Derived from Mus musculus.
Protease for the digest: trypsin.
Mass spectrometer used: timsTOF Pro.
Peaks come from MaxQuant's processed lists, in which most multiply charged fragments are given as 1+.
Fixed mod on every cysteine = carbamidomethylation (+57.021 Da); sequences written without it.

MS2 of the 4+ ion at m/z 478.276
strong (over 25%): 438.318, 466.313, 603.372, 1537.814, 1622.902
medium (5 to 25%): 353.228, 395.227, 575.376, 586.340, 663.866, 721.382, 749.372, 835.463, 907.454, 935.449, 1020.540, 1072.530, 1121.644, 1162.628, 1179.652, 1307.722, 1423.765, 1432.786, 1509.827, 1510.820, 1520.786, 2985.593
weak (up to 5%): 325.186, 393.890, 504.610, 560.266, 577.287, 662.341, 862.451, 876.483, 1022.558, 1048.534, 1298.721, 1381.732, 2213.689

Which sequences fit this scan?
RPVLHWSFRFPNILK [0.99]

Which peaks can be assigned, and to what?
PNI internal: 325.186
b3: 353.228
b9 3+: 393.890
b6 2+: 395.227
a4: 438.318
b4: 466.313
a5: 575.376
WSFR internal: 577.287
b5-NH3: 586.340
b5: 603.372
b10 2+: 663.866
b7: 876.483
y9: 1121.644
b9-NH3: 1162.628
b9: 1179.652
y10: 1307.722
b11: 1423.765
a12: 1509.827
b12-NH3: 1520.786
b12: 1537.814